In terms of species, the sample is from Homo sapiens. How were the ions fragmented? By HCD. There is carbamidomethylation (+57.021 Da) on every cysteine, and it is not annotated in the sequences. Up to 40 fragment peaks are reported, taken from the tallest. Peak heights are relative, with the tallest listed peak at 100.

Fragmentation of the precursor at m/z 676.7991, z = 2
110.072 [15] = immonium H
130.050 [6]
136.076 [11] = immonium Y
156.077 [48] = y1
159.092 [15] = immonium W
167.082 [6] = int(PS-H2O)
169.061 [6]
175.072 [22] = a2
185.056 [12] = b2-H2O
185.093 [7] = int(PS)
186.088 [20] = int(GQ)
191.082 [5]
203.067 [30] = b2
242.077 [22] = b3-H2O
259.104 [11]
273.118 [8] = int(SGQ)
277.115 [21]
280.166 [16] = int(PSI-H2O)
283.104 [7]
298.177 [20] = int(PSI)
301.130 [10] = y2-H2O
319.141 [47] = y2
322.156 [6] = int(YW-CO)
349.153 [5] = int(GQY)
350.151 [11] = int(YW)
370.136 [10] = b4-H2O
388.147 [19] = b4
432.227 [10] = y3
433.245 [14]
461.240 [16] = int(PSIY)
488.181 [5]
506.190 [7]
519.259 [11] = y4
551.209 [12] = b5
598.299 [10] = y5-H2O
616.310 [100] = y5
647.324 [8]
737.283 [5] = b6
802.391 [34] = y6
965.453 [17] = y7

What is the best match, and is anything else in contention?
DSGQYWPSIYH
Probability: 99%
Alternatives: nothing close

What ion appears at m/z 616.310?
m/z 616.310 = y5; the last 5 residues (PSIYH), charge 1+.

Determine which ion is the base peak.
The peak at m/z 616.310 is the ion y5, which here means the last 5 residues (PSIYH), charge 1+.